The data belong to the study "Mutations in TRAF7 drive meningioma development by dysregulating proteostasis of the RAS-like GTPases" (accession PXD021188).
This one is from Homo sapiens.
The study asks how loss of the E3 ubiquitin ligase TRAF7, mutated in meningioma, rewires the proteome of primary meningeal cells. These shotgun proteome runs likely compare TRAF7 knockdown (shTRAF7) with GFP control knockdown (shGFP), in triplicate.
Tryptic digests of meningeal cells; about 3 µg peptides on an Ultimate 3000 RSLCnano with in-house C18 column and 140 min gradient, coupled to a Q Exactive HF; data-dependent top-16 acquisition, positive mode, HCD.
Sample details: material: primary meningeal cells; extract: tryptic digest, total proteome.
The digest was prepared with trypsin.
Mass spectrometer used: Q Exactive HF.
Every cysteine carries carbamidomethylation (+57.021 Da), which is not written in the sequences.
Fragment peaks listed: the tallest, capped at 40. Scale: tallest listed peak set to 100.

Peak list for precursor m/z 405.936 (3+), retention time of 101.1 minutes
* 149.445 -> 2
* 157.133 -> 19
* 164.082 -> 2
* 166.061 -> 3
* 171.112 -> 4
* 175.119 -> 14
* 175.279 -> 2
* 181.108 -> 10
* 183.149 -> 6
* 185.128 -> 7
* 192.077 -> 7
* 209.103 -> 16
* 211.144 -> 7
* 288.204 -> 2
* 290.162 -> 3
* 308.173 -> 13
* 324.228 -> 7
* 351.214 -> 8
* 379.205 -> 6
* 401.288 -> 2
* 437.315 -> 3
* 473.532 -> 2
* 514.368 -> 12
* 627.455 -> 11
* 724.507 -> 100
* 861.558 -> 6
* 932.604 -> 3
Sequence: LAVAHPLLLLR (high)
Modifications: none
Intensity explained: 85%
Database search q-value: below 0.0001
Organism: Homo sapiens
Neutral mass: 1214.786 Da
Residues the ladder does not order: L1-A2, A4-H5
Peaks accounted for:
157.133 → a(2)
171.112 → internal AV
175.119 → y(1)
181.108 → internal AH-CO
183.149 → internal PL-CO
185.128 → b(2)
209.103 → internal AH
211.144 → internal PL
288.204 → y(2)
308.173 → internal VAH
324.228 → internal PLL
401.288 → y(3)
437.315 → internal PLLL
514.368 → y(4)
627.455 → y(5)
724.507 → y(6)
932.604 → y(8)